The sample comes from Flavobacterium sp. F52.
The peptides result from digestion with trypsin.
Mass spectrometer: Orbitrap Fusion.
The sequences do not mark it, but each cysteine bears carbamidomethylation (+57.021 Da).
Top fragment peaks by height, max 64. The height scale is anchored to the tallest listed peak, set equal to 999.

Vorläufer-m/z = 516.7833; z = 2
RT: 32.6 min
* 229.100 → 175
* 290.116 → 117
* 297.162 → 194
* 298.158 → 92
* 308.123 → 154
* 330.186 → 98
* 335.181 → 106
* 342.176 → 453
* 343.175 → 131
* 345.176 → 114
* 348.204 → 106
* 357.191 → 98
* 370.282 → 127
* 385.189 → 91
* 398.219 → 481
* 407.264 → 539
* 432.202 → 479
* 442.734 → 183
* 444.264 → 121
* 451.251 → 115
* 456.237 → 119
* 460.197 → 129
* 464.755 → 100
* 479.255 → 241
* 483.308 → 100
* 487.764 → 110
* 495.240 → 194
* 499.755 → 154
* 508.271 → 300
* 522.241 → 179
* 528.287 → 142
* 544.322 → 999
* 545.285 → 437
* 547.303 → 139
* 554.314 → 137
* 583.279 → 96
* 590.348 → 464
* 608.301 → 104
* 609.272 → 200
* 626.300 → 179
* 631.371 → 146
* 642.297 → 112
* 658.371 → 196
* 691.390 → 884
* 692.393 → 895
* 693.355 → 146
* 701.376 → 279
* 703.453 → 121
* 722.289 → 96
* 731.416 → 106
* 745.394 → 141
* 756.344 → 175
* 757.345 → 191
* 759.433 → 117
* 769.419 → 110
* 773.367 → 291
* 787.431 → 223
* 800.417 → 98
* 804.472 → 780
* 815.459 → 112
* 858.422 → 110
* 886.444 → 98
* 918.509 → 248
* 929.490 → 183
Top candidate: NNLFHFLK, 0.99
Modified residues: none
Observed mass: 1031.552 Da
Marked peaks:
y3 +FLK: 407.264
y4 +H: 544.322
y5 +F: 691.390
y6 +L: 804.472
y7 +N: 918.509
b3 +NNL: 342.176
b5 +FH: 626.300
b6 +F: 773.367
b7 +L: 886.444
y7-NH3^2+: 451.251
b5-H2O: 608.301
b5-NH3: 609.272
b6-NH3: 756.344
precursor-NH3^2+: 508.271
LFH internal: 398.219
FHF internal: 432.202
LFHF internal: 545.285